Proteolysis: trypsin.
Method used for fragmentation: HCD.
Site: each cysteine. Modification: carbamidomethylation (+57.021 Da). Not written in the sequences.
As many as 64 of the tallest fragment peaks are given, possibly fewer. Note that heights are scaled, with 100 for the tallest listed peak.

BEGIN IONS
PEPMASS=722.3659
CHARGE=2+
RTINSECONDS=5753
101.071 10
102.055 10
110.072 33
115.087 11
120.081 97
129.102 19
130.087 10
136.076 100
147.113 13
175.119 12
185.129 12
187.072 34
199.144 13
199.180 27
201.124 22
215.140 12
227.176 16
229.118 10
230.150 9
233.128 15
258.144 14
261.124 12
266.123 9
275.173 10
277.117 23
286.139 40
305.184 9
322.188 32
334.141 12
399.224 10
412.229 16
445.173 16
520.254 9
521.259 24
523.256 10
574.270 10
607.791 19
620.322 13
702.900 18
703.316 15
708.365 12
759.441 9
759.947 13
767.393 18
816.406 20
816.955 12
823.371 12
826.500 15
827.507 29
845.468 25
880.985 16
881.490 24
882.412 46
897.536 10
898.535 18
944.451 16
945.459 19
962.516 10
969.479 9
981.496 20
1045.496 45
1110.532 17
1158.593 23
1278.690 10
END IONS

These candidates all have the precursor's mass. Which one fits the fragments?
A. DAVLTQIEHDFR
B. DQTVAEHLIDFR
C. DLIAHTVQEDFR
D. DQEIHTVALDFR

It's A: DAVLTQIEHDFR.

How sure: confident
Annotated peaks:
ion	m/z
y1	175.119
y2	322.188
y4	574.270
y5	703.316
y6	816.406
y7	944.451
y8	1045.496
y8++	523.256
y9	1158.593
b2	187.072
b3	286.139
b4	399.224
y10-H2O++	620.322
a3	258.144
immonium Q	101.071
immonium E	102.055
immonium H	110.072
immonium F	120.081